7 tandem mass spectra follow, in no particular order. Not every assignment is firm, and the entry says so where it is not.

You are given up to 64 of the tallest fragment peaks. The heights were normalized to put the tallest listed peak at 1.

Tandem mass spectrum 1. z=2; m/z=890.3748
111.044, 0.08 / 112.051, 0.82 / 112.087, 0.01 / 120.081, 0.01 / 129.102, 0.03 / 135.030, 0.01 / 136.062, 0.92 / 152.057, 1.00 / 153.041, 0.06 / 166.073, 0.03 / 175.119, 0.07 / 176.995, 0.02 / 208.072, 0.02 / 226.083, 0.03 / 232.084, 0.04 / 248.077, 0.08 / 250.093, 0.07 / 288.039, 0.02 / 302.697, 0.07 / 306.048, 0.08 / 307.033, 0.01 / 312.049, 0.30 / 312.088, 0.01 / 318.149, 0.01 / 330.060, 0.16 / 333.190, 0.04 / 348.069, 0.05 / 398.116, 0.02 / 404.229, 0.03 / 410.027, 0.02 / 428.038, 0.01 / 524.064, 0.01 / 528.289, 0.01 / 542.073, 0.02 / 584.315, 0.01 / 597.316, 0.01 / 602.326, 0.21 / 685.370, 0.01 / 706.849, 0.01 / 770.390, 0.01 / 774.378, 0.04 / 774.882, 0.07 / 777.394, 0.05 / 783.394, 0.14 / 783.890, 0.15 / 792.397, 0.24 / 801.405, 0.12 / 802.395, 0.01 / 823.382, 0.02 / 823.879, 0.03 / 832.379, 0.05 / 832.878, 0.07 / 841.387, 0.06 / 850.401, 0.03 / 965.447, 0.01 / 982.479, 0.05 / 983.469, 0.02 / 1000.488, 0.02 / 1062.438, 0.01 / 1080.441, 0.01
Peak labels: 175.119 y1; 333.190 y3; 404.229 y4; 602.326 y6; 528.289 b5; 584.315 y6-H2O; 685.370 y7-H3PO4; 597.316 b6-H3PO4; 1080.441 b10-H3PO4; 841.387 precursor-H3PO4++; 112.087 imm. R-NH3
Candidates:
1. NGSLRS(ph)QSST(ph)PTAASR | possible, 50%
2. NGSLRSQSS(ph)T(ph)PTAASR | unlikely, 15%
3. NGSLRSQS(ph)ST(ph)PTAASR | unlikely, 15%

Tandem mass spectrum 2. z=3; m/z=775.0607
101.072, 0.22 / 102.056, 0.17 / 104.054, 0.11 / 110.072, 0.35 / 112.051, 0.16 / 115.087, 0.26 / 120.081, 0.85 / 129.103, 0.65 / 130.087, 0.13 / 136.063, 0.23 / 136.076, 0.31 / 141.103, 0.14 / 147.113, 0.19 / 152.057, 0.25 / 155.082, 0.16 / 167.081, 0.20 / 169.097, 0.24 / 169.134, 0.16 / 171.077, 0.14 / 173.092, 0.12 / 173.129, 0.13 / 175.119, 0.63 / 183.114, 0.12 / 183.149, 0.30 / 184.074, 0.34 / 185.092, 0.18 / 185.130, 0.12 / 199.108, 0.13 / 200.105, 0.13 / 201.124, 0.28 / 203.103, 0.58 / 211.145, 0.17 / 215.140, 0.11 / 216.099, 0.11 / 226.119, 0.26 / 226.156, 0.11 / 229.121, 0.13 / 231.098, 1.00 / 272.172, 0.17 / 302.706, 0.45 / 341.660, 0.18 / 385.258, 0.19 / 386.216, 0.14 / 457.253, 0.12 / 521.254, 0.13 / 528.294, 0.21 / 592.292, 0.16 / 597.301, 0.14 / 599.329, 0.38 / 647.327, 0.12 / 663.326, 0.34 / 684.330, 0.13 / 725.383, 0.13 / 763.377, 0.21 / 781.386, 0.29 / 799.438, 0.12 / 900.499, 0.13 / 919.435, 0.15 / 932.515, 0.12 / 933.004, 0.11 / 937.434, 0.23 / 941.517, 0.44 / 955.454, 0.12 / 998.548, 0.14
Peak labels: 175.119 y1; 597.301 y5; 684.330 y6; 781.386 y7; 955.454 y9; 231.098 b2; 763.377 y7-H2O; 937.434 y9-H2O; 941.517 y18-H3PO4++; 203.103 a2; 102.056 imm. E; 120.081 imm. F
Candidates:
1. TELPPRLPLS(ph)ALSSPSFTSSR | likely, 70%
2. TELPPRLPLSALSS(ph)PSFTSSR | unlikely, 15%
Protein match: DUF4045 domain-containing protein (NCU00219, Q7RXK8)

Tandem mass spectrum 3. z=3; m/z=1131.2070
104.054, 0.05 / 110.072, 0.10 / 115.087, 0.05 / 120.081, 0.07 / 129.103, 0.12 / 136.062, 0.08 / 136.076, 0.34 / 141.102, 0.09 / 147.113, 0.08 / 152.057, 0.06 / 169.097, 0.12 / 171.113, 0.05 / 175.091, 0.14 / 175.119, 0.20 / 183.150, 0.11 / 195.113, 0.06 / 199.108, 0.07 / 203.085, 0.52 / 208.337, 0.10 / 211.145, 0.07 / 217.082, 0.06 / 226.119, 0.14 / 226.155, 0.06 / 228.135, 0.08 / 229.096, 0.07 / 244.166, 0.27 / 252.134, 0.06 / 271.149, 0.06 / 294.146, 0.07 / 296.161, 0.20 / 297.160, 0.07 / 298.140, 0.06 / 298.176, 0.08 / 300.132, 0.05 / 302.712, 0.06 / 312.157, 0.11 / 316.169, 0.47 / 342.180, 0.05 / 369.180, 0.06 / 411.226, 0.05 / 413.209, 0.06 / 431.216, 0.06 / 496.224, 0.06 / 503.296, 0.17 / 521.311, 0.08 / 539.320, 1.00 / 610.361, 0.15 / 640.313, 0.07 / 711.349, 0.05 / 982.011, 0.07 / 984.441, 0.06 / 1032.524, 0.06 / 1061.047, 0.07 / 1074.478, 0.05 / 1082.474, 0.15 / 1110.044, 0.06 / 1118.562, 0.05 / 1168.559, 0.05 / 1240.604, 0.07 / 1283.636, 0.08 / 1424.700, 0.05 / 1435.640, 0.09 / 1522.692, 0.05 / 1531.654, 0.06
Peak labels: 147.113 y1; 244.166 y2; 539.320 y5; 610.361 y6; 1110.044 y21++; 203.085 b2; 316.169 b3; 129.103 y1-H2O; 226.155 y2-H2O; 521.311 y5-H2O; 411.226 y8-NH3++; 982.011 y19-H3PO4++; 1061.047 y21-H3PO4++; 1118.562 y22-H3PO4++; 1283.636 y26-H3PO4++; 640.313 b6-NH3; 711.349 b7-NH3; 175.091 a2; 141.102 internal AP-CO; 169.097 internal AP; 171.113 internal VA; 195.113 internal PP; 199.108 internal PT; 228.135 internal LN; 296.161 internal PPT; 300.132 internal NNA; 342.180 internal LNN; 104.054 imm. M
Candidates:
1. MAILNNASGSVDASPSVSRAS(ph)TEEVEVAPPTPK | unlikely, 25%
2. MAILNNASGSVDASPS(ph)VSRASTEEVEVAPPTPK | unlikely, 20%
3. MAILNNASGSVDASPSVS(ph)RASTEEVEVAPPTPK | unlikely, 20%
4. MAILNNASGSVDASPSVSRAST(ph)EEVEVAPPTPK | unlikely, 20%

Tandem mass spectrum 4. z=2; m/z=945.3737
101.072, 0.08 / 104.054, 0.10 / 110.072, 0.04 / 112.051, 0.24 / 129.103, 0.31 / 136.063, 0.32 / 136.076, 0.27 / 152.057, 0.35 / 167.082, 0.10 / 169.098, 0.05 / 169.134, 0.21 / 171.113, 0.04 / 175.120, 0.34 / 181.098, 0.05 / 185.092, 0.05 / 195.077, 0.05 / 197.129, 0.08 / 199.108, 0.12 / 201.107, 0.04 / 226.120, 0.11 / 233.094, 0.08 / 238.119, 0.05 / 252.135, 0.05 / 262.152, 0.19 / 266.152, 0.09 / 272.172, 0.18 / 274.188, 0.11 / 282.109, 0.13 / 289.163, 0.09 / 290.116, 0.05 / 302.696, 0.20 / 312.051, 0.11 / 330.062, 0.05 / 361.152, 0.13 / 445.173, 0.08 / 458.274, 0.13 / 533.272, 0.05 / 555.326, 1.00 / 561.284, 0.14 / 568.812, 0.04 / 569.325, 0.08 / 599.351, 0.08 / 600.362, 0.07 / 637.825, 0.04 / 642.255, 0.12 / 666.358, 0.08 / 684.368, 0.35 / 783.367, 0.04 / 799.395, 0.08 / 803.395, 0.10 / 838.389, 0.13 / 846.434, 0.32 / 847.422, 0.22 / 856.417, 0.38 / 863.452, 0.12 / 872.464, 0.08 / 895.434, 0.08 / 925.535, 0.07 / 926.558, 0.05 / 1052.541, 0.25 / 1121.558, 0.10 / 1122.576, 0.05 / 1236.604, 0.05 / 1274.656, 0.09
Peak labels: 175.120 y1; 262.152 y2; 458.274 y4; 555.326 y5; 684.368 y6; 799.395 y7; 856.417 y8; 1052.541 y10; 666.358 y6-H2O; 1121.558 y11-H3PO4; 561.284 y11-H3PO4++; 361.152 b4-H3PO4; 101.072 a2; 169.134 internal PV-CO; 197.129 internal PV; 136.076 imm. Y
Candidates:
1. AGYS(ph)PDS(ph)PVGDEPPVSR | confident, 99%
Backbone bonds with an ion: 8 of 16
Protein match: J domain-containing protein (NCU05199, V5IMV3)

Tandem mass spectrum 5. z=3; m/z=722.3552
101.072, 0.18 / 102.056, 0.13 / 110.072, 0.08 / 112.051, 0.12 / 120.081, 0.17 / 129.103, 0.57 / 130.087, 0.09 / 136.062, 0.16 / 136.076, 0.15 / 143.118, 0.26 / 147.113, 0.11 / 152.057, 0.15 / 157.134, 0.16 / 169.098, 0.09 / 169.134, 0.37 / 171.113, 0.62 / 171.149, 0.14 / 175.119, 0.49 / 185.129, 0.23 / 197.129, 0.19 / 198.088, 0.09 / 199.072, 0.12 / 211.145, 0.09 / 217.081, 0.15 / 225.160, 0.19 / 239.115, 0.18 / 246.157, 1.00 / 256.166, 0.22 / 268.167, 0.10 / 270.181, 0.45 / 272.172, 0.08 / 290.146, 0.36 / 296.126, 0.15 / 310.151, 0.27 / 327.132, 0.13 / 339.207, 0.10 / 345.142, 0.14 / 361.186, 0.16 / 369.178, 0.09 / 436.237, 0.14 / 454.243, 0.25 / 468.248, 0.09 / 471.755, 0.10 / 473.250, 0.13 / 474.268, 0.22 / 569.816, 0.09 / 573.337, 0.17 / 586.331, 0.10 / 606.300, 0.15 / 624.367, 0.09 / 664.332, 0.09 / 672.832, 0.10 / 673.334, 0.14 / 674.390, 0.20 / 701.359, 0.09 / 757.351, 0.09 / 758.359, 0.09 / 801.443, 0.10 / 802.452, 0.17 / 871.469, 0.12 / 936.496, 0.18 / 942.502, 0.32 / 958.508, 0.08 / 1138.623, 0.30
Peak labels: 175.119 y1; 246.157 y2; 361.186 y3; 474.268 y4; 573.337 y5; 674.390 y6; 802.452 y7; 171.113 b2; 270.181 b3; 871.469 y8-H3PO4; 436.237 y8-H3PO4++; 942.502 y9-H3PO4; 471.755 y9-H3PO4++; 1138.623 y11-H3PO4; 569.816 y11-H3PO4++; 143.118 a2; 268.167 internal PVA; 327.132 internal SEQ-H2O; 345.142 internal SEQ; 101.072 imm. Q; 102.056 imm. E
Candidates:
1. VAVVSEQSEPVAS(ph)QTVLDAR | confident, 99%
Backbone bonds with an ion: 9 of 19
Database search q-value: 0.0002
Protein match: Sulfite reductase [NADPH] subunit beta (cys-4, Q7S8U6)

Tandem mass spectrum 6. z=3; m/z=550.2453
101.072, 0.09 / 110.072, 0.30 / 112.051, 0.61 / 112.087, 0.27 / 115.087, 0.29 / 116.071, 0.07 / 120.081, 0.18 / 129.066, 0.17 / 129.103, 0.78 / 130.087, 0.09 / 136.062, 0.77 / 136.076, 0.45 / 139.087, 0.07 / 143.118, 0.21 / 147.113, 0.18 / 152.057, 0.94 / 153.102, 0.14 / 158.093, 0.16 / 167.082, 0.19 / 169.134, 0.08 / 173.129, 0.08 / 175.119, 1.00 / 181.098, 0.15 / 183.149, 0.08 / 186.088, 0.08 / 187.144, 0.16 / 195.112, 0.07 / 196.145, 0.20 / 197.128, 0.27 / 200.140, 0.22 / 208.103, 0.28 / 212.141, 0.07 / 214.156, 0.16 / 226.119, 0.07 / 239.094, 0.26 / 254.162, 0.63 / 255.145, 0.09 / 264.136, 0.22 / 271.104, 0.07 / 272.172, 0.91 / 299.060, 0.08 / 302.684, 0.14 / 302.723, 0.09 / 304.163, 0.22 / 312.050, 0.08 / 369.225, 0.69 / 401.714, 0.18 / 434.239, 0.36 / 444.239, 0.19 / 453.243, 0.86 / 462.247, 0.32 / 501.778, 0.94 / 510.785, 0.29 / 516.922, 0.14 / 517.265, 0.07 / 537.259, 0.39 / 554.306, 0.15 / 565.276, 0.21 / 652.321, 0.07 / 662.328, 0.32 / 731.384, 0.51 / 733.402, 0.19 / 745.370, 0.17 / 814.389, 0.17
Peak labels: 175.119 y1; 434.239 y4; 565.276 y5; 662.328 y6; 158.093 y1-NH3; 745.370 y7-H3PO4; 212.141 b4-H2O++; 101.072 a1; 214.156 a2; 112.087 imm. R-NH3
Candidates:
1. QIAKT(ph)PST(ph)PMTASR | possible, 60%
2. QIAKTPS(ph)T(ph)PMTASR | unlikely, 25%
3. QIAKT(ph)PS(ph)TPMTASR | unlikely, 5%
Protein match: Serine/threonine protein kinase (stk-46, V5IPB8)

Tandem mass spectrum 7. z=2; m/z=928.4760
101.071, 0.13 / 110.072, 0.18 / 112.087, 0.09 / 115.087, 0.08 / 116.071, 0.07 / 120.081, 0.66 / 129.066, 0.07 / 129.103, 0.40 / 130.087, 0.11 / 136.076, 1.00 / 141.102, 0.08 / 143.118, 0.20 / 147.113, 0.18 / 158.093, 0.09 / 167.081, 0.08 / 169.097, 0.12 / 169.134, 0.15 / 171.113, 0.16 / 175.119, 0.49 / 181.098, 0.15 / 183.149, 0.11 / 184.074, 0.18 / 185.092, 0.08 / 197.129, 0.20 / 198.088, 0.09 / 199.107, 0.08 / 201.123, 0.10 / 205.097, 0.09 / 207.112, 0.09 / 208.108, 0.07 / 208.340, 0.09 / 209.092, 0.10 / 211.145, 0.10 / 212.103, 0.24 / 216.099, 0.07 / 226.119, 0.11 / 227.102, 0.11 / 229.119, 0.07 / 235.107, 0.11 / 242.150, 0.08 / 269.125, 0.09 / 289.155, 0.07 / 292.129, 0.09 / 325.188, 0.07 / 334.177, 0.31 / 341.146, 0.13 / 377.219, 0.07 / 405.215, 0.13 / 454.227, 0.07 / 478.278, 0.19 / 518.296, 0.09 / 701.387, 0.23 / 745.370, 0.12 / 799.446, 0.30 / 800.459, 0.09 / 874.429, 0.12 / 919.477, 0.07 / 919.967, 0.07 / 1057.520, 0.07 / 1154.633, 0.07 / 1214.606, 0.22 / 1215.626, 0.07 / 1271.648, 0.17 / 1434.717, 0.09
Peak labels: 175.119 y1; 799.446 y7; 478.278 y8++; 171.113 b2; 334.177 b3; 405.215 b4; 1057.520 b9; 158.093 y1-NH3; 1271.648 y11-NH3; 1434.717 y12-NH3; 143.118 a2; 377.219 a4; 919.477 precursor-H2O++; 919.967 precursor-NH3++; 167.081 internal PS-H2O; 185.092 internal PS; 205.097 internal GF; 207.112 internal YA-CO; 235.107 internal YA; 242.150 internal IQ; 292.129 internal AYG; 101.071 imm. Q; 112.087 imm. R-NH3; 120.081 imm. F; 136.076 imm. Y
Candidates:
1. GIYAYGFERPSAIQQR | probable, 90%
Backbone bonds with an ion: 6 of 15
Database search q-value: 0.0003
Protein match: ATP-dependent RNA helicase eIF4A (tif-1, Q7RV88)

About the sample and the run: The analysed material came from Neurospora crassa. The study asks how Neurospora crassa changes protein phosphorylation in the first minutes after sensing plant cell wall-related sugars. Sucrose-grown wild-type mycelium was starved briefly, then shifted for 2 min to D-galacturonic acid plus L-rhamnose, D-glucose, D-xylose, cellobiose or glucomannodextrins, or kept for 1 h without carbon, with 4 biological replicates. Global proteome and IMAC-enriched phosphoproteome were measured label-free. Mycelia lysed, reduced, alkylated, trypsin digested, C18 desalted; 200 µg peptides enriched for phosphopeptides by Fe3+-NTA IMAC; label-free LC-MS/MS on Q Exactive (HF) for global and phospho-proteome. For digestion, trypsin was used.